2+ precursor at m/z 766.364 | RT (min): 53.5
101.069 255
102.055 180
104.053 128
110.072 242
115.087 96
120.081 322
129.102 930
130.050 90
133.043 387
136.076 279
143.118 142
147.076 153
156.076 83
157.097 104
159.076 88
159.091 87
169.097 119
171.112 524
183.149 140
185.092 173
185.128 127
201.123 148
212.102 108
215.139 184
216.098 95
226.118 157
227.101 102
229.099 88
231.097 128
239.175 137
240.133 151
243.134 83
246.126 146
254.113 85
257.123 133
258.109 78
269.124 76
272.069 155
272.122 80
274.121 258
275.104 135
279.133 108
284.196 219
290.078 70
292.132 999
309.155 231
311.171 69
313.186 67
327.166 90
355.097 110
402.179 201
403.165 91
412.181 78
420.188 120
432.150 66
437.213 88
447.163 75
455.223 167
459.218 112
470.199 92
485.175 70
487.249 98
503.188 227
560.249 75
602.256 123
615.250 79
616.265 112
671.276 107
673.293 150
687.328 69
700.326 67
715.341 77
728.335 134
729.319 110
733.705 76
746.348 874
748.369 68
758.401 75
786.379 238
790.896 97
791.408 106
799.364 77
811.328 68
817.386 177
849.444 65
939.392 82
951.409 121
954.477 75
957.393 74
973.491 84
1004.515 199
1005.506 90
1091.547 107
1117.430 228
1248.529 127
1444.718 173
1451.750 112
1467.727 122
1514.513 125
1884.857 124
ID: VALPSSC[Carbamidomethyl]APAGTQC[Carbamidomethyl]L (prob. 99%)
PTMs: carbamidomethylation on C7 and carbamidomethylation on C14 | Elemental formula: C63H106N18O22S2 | Intensity explained: 38% | Bond coverage: 7 of 14 | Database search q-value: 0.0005
Labelled peaks:
  133.043 imm C(cam)
  143.118 a2
  171.112 b2
  226.118 PAG internal
  240.133 APA internal
  254.113 PSS-H2O internal
  272.122 PSS internal
  274.121 y2-H2O
  284.196 b3
  292.132 y2
  327.166 PAGT internal
  402.179 y3-H2O
  403.165 y3-NH3
  420.188 y3
  447.163 GTQC[Carbamidomethyl] internal
  455.223 PAGTQ internal
  503.188 PSSC[Carbamidomethyl]A internal
  560.249 y5-H2O
  615.250 PAGTQC[Carbamidomethyl] internal
  715.341 b7
  728.335 y7-H2O
  729.319 y7-NH3
  746.348 y7
  786.379 b8
  817.386 y8
  954.477 b10
  1248.529 y12

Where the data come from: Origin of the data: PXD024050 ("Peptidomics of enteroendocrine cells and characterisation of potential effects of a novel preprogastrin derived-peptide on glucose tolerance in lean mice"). The sample comes from Mus musculus. No enzymatic digestion preceded the measurement of these peptides. Spectrometer: Q Exactive.